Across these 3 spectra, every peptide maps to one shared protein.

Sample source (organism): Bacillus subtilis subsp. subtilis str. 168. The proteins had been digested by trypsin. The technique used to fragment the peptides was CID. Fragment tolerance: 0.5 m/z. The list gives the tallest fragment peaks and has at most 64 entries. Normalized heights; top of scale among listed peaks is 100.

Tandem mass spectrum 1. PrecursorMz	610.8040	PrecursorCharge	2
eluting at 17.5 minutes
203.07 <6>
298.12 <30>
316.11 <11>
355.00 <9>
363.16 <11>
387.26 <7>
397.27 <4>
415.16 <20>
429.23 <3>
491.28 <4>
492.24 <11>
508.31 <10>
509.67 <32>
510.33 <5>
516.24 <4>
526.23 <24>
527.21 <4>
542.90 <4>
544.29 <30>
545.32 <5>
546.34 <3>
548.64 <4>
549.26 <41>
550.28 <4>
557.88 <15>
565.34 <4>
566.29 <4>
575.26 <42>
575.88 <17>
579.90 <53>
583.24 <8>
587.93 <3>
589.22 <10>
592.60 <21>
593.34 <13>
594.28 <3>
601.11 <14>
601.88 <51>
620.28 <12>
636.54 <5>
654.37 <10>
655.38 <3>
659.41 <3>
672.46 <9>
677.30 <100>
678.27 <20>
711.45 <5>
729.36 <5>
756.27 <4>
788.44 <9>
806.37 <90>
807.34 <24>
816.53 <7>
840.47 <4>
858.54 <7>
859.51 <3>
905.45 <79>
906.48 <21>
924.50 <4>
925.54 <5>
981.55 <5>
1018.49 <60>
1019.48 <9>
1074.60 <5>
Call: TTIVEGAGETDK
P(correct): 99%
Could also be: -
Ion assignments: 203.07 is b2; 298.12 is b3-H2O; 316.11 is b3; 363.16 is y3; 387.26 is a4; 397.27 is b4-H2O; 415.16 is b4; 492.24 is y4; 509.67 is y10²⁺; 516.24 is a5; 526.23 is b5-H2O; 544.29 is b5; 545.32 is b5 13C; 549.26 is y5; 550.28 is y5 13C; 583.24 is b6-H2O; 601.88 is precursor-H2O²⁺; 620.28 is y6; 654.37 is b7-H2O; 655.38 is b7-H2O 13C; 659.41 is y7-H2O; 672.46 is b7; 677.30 is y7; 678.27 is y7 13C; 711.45 is b8-H2O; 729.36 is b8; 806.37 is y8; 807.34 is y8 13C; 840.47 is b9-H2O; 858.54 is b9; 859.51 is b9 13C; 905.45 is y9; 906.48 is y9 13C; 1018.49 is y10; 1019.48 is y10 13C; 1074.60 is b11

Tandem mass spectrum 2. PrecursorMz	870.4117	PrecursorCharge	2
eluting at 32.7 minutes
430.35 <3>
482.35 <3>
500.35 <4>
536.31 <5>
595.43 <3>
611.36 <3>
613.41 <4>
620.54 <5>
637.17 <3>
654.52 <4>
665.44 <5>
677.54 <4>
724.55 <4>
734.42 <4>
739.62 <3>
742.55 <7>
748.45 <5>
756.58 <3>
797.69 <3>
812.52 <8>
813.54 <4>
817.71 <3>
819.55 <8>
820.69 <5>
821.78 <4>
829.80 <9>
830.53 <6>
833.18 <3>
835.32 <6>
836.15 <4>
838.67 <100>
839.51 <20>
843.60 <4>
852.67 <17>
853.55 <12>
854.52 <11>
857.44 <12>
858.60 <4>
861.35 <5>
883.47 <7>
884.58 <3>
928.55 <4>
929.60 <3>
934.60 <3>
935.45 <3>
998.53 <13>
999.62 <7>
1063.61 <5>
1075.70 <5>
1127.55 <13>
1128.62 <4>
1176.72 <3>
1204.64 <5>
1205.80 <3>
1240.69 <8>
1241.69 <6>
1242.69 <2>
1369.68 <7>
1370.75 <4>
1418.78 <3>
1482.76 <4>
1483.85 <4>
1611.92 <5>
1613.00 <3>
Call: KEIELEDAFENM(+15.99)GAK
P(correct): 99%
Could also be: -
Ion assignments: 482.35 is b4-H2O; 500.35 is b4; 536.31 is y5; 595.43 is b5-H2O; 613.41 is b5; 665.44 is y6; 724.55 is b6-H2O; 742.55 is b6; 812.52 is y7; 813.54 is y7 13C; 857.44 is b7; 858.60 is b7 13C; 883.47 is y8; 884.58 is y8 13C; 928.55 is b8; 929.60 is b8 13C; 998.53 is y9; 999.62 is y9 13C; 1075.70 is b9; 1127.55 is y10; 1128.62 is y10 13C; 1204.64 is b10; 1205.80 is b10 13C; 1240.69 is y11; 1241.69 is y11 13C; 1369.68 is y12; 1370.75 is y12 13C; 1482.76 is y13; 1483.85 is y13 13C; 1611.92 is y14; 1613.00 is y14 13C

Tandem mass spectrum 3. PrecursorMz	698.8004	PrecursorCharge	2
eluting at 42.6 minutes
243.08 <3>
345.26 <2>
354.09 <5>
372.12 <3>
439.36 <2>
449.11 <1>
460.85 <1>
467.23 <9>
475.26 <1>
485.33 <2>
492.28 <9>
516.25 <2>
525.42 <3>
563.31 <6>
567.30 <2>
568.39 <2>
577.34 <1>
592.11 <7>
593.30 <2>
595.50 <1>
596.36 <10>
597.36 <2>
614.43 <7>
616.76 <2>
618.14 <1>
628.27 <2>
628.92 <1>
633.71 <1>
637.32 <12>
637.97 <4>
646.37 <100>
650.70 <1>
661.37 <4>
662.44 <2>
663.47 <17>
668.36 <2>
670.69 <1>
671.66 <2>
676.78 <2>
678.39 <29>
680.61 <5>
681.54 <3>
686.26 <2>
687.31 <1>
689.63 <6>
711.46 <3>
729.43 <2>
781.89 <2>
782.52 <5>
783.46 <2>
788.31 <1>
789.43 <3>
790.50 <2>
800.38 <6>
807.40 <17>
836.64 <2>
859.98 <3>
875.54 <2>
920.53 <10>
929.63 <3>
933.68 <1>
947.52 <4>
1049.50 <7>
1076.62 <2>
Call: EIELEDAFENMG
P(correct): 99%
Could also be: -
Ion assignments: 243.08 is b2; 354.09 is b3-H2O; 372.12 is b3; 467.23 is b4-H2O; 485.33 is b4; 596.36 is b5-H2O; 614.43 is b5; 711.46 is b6-H2O; 782.52 is b7-H2O; 800.38 is b7; 929.63 is b8-H2O; 947.52 is b8

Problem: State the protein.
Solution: Chaperonin GroEL (groEL, P28598).

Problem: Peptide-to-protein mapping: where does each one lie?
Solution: KEIELEDAFENMGAK (57-71), EIELEDAFENMG (58-69), TTIVEGAGETDK (328-339).

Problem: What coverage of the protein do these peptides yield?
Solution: covered=27; length=544 residues; coverage=5%